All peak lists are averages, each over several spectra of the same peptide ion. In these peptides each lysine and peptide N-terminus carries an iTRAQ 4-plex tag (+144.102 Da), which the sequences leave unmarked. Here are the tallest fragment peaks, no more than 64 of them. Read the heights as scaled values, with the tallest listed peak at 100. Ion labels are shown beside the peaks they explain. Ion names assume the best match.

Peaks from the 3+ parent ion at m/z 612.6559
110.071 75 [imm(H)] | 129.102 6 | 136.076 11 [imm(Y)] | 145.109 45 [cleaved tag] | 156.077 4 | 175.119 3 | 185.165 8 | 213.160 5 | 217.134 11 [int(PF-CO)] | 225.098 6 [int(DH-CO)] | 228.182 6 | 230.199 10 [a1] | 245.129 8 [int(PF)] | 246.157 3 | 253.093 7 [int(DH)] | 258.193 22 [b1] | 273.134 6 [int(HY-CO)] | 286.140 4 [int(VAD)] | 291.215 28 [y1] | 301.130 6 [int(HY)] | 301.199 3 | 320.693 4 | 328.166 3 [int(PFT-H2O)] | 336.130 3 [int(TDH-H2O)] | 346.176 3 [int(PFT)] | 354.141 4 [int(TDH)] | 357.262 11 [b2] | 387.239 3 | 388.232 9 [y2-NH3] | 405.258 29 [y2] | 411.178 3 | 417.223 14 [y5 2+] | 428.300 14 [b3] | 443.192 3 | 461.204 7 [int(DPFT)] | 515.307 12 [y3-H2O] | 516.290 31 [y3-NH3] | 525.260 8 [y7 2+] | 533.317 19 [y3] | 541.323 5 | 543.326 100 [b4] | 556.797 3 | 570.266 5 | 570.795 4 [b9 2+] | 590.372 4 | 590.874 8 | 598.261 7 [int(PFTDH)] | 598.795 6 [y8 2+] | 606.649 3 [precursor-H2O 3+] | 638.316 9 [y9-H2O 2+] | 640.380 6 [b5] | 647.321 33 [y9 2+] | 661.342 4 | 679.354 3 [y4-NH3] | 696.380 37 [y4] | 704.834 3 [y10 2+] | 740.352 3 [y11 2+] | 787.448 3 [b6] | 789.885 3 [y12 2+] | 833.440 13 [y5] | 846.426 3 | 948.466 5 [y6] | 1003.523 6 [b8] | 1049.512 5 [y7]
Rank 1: LVADPFTDHYQNK [firm, 99%]
PTMs: only the fixed ones
Molecular formula: C78[13C]6H126N20[15N]2O24
Theoretical neutral mass: 1834.9457 Da
Bonds covered: 12 of 12

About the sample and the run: Origin (species): Plasmodium falciparum. The technique used to fragment the peptides was HCD.